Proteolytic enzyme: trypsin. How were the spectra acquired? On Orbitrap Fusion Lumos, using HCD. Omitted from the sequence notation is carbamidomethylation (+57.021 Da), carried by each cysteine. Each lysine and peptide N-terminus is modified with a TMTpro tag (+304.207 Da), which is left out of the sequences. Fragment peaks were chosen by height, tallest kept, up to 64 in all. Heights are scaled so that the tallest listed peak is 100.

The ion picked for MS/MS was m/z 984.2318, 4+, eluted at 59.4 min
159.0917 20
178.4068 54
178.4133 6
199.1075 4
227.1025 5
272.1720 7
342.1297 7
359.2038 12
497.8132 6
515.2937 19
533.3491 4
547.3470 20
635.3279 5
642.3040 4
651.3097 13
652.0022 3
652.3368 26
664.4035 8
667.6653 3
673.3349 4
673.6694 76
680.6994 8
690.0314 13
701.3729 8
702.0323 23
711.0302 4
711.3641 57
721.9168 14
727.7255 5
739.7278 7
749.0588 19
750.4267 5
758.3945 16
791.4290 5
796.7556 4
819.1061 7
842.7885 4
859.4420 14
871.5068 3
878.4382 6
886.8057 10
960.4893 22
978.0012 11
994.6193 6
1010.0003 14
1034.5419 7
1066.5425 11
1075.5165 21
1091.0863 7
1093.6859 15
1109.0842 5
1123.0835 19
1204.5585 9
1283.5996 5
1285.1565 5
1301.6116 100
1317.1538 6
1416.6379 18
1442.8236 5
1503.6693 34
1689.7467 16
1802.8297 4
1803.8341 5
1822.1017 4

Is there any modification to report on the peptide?
Yes, it bears oxidation on M10.

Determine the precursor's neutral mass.
It comes to 3932.898 Da, via (m/z − 1.00728) × 4.

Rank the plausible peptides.
KQEVPHDGPM[Oxidation]CDLLWSDPEDTTGWGVSPR
How sure: 0.99
Alternative assignments: none close

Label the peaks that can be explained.
y12 1301.6116
b12+++ 673.6694
b13+++ 711.3641
y14 1503.6693
y9 960.4893
y10 1075.5165
b4++ 547.3470
imm. W 159.0917
b14++ 1123.0835
y5 515.2937
b14+++ 749.0588
y13 1416.6379
y15 1689.7467
y7 758.3945
b4 1093.6859
y8 859.4420
b7++ 721.9168
b12++ 1010.0003
y12++ 651.3097
y3 359.2038
b13++ 1066.5425
y11 1204.5585
b6++ 664.4035
y6 701.3729
internal-DPE 342.1297
y2 272.1720
b3++ 497.8132
b17+++ 878.4382
b3 994.6193
b17++ 1317.1538
y12-H2O 1283.5996
b7 1442.8236
b8++ 750.4267
y16 M+1 1803.8341
b11+++ 635.3279
internal-PE 227.1025
internal-PE-CO 199.1075
y12-H2O++ 642.3040
y16 1802.8297

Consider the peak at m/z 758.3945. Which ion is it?
The ion observed at m/z 758.3945 is y7. It represents the last 7 residues (GWGVSPR), charge 1+.

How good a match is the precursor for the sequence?
m/z calculated: 984.2312. Resulting error: +0.6 ppm.

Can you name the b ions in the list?
b3, b4, b6, b7, b8, b11, b12, b13, b14 and b17.

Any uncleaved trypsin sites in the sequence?
Uncut after K1; total 1.